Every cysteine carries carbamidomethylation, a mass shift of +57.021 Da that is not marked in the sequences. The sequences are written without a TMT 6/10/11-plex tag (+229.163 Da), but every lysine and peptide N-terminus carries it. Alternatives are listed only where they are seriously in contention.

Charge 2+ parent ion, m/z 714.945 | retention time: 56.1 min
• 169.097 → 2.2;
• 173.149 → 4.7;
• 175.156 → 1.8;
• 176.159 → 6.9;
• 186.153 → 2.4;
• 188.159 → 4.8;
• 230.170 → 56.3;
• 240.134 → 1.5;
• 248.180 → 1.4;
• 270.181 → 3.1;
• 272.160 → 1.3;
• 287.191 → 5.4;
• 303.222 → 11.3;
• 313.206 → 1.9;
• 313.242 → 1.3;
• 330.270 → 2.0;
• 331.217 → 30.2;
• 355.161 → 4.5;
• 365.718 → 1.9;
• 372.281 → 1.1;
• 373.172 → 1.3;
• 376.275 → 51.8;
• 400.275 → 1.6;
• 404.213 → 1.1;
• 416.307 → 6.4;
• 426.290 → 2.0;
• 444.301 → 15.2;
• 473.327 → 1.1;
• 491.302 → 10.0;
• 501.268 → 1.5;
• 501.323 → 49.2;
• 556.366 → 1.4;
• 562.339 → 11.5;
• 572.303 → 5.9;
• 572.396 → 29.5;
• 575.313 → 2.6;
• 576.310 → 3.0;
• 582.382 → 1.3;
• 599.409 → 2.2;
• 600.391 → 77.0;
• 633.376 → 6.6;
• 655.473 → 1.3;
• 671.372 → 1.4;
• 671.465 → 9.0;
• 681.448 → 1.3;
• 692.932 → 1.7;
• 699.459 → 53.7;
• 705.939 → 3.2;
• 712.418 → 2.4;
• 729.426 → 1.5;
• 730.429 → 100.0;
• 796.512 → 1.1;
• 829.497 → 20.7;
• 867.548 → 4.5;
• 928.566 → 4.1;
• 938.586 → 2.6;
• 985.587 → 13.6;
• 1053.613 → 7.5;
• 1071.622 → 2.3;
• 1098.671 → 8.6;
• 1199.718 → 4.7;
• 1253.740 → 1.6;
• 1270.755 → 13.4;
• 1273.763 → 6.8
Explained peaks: [(376.275, "y1 +K"), (491.302, "y2 +D"), (562.339, "y3 +A"), (633.376, "y4 +A"), (730.429, "y5 +P"), (365.718, "y5^2"), (829.497, "y6 +V"), (928.566, "y7 +V"), (985.587, "y8 +G"), (1098.671, "y9 +L"), (331.217, "b1 +T"), (444.301, "b2 +L"), (501.323, "b3 +G"), (600.391, "b4 +V"), (699.459, "b5 +V"), (796.512, "b6 +P"), (867.548, "b7 +A"), (938.586, "b8 +A"), (1053.613, "b9 +D"), (712.418, "y5-18"), (426.290, "b2-18"), (582.382, "b4-18"), (681.448, "b5-18"), (303.222, "a1"), (416.307, "a2"), (473.327, "a3"), (572.396, "a4"), (671.465, "a5"), (705.939, "p-18^2"), (169.097, "PA internal"), (240.134, "PAA internal"), (270.181, "LGV internal"), (355.161, "PAAD internal"), (230.170, "tag ion")]
Putative peptide: TLGVVPAADK
Estimated confidence: 0.99
Elemental formula: C59[13C]8H115N13[15N]2O18 | Calculated mass: 1427.8754 Da | Explained intensity: 87% | Bonds covered: 9 of 9 | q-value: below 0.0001 | Order taken from the database: none

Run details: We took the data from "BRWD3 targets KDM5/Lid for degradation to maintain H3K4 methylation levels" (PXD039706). Species sampled: Drosophila melanogaster. Conditions of this sample: material: embryos; time: 18-24 h after egg laying; extract: anti-HA immunoprecipitation; mixed conditions: BRWD3-HA IP and Oregon-R control IP, 3 replicates each. Digestion of the proteins employed trypsin. Spectra from Orbitrap Fusion, fragmentation method HCD.